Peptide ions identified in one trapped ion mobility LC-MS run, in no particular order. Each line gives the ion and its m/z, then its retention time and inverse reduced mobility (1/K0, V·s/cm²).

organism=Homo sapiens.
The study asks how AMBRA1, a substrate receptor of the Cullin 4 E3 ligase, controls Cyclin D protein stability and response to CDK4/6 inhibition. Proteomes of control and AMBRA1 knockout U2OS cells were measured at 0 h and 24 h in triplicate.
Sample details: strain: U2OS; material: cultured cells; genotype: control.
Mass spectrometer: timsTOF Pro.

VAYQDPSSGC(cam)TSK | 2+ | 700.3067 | 5.5 min | 0.959
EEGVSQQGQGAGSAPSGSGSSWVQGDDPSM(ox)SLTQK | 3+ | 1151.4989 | 17.2 min | 1.069
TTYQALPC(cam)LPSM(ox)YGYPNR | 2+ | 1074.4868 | 22.7 min | 1.210
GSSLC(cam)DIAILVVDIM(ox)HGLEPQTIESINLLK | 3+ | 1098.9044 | 46.3 min | 1.127
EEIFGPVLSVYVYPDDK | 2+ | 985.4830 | 30.9 min | 1.202
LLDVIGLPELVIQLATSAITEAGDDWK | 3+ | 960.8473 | 47.2 min | 1.122
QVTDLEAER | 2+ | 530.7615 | 0.9 min | 0.860
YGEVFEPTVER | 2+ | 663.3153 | 16.7 min | 0.939
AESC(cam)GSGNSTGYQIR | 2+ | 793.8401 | 7.6 min | 1.018
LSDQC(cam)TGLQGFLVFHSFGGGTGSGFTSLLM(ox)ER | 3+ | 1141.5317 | 35.9 min | 1.116
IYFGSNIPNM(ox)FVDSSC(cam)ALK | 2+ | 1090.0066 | 26.8 min | 1.230
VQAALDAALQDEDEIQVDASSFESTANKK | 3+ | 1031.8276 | 26.9 min | 1.208
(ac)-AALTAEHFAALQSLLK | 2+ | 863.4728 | 34.6 min | 1.138
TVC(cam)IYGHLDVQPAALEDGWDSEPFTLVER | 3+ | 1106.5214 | 33.1 min | 1.095
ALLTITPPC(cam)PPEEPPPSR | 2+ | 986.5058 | 23.3 min | 1.173
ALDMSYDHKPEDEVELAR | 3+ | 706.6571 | 16.6 min | 0.973
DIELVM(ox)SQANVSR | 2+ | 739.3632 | 15.7 min | 1.025
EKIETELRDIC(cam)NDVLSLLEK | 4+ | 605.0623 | 38.5 min | 0.861
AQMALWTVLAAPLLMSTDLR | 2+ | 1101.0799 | 45.3 min | 1.250
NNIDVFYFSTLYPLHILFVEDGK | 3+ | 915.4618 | 41.6 min | 1.023
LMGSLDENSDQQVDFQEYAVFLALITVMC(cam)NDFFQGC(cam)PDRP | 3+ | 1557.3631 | 47.1 min | 1.264
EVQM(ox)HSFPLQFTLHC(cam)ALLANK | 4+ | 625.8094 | 26.3 min | 0.920
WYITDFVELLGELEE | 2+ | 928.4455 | 47.0 min | 1.149
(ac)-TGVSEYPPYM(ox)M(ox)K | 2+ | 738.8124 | 12.8 min | 1.016
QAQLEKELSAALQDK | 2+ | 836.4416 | 21.2 min | 1.106
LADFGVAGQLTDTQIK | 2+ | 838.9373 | 22.8 min | 1.095
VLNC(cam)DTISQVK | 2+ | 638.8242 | 12.7 min | 0.962
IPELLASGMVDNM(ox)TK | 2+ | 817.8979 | 22.1 min | 1.082
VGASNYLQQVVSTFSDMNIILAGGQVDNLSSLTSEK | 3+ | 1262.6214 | 44.8 min | 1.231
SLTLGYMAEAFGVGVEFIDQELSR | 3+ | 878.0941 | 47.0 min | 1.144
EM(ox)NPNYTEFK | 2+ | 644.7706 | 11.2 min | 0.937
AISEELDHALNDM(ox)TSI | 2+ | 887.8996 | 22.4 min | 1.101
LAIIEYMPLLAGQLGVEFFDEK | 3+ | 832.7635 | 45.5 min | 1.073